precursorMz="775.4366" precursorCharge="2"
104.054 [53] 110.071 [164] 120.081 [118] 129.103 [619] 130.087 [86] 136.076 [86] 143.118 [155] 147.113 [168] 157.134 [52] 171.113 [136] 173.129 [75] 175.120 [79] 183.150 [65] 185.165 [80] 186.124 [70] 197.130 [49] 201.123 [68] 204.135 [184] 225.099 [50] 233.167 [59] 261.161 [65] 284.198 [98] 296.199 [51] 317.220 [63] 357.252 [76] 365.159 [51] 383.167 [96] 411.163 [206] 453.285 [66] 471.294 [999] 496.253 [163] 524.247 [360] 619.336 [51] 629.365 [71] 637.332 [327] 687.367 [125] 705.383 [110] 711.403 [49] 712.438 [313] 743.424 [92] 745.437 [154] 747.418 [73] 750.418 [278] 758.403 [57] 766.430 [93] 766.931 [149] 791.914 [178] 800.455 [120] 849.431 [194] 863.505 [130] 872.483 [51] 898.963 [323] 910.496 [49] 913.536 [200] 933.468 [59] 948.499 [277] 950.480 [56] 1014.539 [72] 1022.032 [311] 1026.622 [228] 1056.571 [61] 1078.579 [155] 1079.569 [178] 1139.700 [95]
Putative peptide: ADSHLLLITDPGIGK
Reliability: 0.99
Lower-ranked matches: none
PTMs: none
Monoisotopic mass: 1548.8512 Da
Intensity explained: 58%
Bonds covered: 9 of 14
Protein: DNA replication protein MCM family putative (MMP0030, Q6M187)
Residues: 308-322
Measured neutral mass: 1548.859 Da
Residues the ladder does not order: A1-H4, T9-D10, P11-G12
Assignments: 110.071 imm(H) | 129.103 y1-H2O | 130.087 y1-NH3 | 143.118 internal GI-CO | 147.113 y1 | 171.113 internal GI | 186.124 y2-H2O | 204.135 y2 | 225.099 internal SH | 317.220 y3 | 383.167 a4 | 411.163 b4 | 471.294 y5 | 496.253 a5 | 524.247 b5 | 637.332 b6 | 687.367 y7 | 750.418 b7 | 766.430 p-H2O++ | 766.931 p-H2O++ isotope | 800.455 y8 | 863.505 b8 | 913.536 y9 | 1026.622 y10 | 1079.569 b10 | 1139.700 y11

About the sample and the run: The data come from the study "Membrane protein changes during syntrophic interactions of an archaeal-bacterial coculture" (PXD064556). Organisms in this study: Nitratidesulfovibrio vulgaris str. Hildenborough and Methanococcus maripaludis S2. Sample conditions: treatment: monoculture; material: whole cells; medium: CCMA medium, anaerobic, 37 °C; time: stationary phase. Proteolysis was carried out with trypsin. The fragmentation method was HCD, and the measurements were made on Orbitrap Exploris 480.